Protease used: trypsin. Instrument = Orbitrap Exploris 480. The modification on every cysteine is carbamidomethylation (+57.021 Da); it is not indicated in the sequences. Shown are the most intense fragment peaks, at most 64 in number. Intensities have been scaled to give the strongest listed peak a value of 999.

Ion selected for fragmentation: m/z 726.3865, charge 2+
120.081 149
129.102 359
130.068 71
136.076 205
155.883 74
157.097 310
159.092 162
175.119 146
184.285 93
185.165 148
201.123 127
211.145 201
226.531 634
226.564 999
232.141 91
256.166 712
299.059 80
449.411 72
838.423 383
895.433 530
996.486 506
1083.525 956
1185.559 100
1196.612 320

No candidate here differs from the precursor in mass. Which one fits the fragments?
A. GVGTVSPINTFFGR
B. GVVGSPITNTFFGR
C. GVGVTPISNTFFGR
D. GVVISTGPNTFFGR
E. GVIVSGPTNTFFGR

D

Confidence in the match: 99%
Fragment matches: [(120.081, "Imm-F"), (129.102, "a2"), (157.097, "b2"), (175.119, "y1"), (201.123, "internal IS"), (232.141, "y2"), (256.166, "b3"), (838.423, "y7"), (895.433, "y8"), (996.486, "y9"), (1083.525, "y10"), (1196.612, "y11")]